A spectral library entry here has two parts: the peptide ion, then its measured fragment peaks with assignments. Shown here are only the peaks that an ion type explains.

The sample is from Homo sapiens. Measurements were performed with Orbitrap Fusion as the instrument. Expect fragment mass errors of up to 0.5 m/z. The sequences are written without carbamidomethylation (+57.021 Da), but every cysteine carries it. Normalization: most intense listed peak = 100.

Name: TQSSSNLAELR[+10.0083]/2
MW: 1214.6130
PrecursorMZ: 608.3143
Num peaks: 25
167.06 3 y1-H2O
185.12 14 y1
202.10 6 a2
212.11 6 b2-H2O
230.12 34 b2
298.22 20 y2
317.11 6 b3
386.14 3 b4-H2O
427.22 7 y3
498.32 16 y4
499.33 4 y4+i
599.37 2 prec-H2O²⁺
611.39 9 y5
725.44 10 y6
726.44 4 y6+i
771.37 4 b8-H2O
812.44 16 y7
813.37 6 y7+i
899.45 28 y8
900.48 13 y8+i
968.44 7 y9-H2O
986.47 100 y9
987.45 54 y9+i
1097.51 7 y10-NH3
1098.47 4 y10-NH3+i
Certainty: firm, 99%

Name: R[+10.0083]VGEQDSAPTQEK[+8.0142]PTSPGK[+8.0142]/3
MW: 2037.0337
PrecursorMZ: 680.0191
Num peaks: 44
199.01 7 y4²⁺
212.12 17 y2
248.18 9 b2-H2O
266.24 8 b2
290.82 9 b5²⁺
309.18 44 y3
396.18 12 y4
452.14 15 b4
485.31 11 y9-H2O²⁺
544.89 15 y10²⁺
576.31 8 y6-H2O
580.30 9 b5
584.36 15 y11-H2O²⁺
593.42 42 y11²⁺
594.27 66 y6
595.28 19 y6+i
645.76 6 b12-H2O²⁺
674.18 14 prec-H2O³⁺
695.27 36 b6
696.25 12 b6+i
730.41 21 y7
754.35 6 a7
764.29 18 b7-H2O
782.29 32 b7
783.36 13 b7+i
825.30 52 a8
835.40 6 b8-H2O
853.36 100 b8
854.36 41 b8+i
859.41 23 y8
860.44 9 y8+i
970.48 10 y9-NH3
987.41 11 y9
988.42 8 y9+i
1033.37 6 b10-H2O
1051.44 10 b10
1088.54 14 y10
1089.46 9 y10+i
1179.43 7 b11
1180.38 7 b11+i
1185.54 19 y11
1186.55 10 y11+i
1308.53 12 b12
1309.48 10 b12+i
Certainty: firm, 99%

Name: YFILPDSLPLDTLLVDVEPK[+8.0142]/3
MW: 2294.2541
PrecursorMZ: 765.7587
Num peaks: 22
234.16 19 y2-H2O
252.11 83 y2
283.09 56 a2
311.12 100 b2
363.18 26 y3-H2O
424.19 50 b3
425.14 13 b3+i
480.25 24 y4
537.11 18 b4
595.29 36 y5
596.25 12 y5+i
694.32 50 y6
695.36 16 y6+i
807.41 50 y7
808.40 34 y7+i
836.36 26 b7
920.54 14 y8
949.46 21 b8
950.38 13 b8+i
1136.55 27 y10
1346.68 36 y12
1347.72 23 y12+i
Certainty: firm, 99%

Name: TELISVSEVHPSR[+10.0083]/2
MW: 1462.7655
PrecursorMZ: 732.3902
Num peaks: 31
185.08 10 y1
203.05 24 a2
231.07 88 b2
326.15 5 b3-H2O
344.14 51 b3
351.25 5 y3-H2O
369.17 30 y3
370.13 4 y3+i
411.25 5 y7²⁺
429.24 5 a4
457.16 5 b4
488.32 4 y4-H2O
504.20 5 y9²⁺
506.26 21 y4
560.96 5 y10²⁺
605.35 18 y5
617.47 6 y11²⁺
723.43 5 prec-H2O²⁺
803.34 5 y7-H2O
821.38 53 y7
822.42 19 y7+i
920.42 28 y8
921.43 11 y8+i
940.40 5 b9-H2O
989.47 8 y9-H2O
1007.49 100 y9
1008.44 45 y9+i
1120.57 38 y10
1121.54 15 y10+i
1233.60 12 y11
1234.61 10 y11+i
Certainty: firm, 99%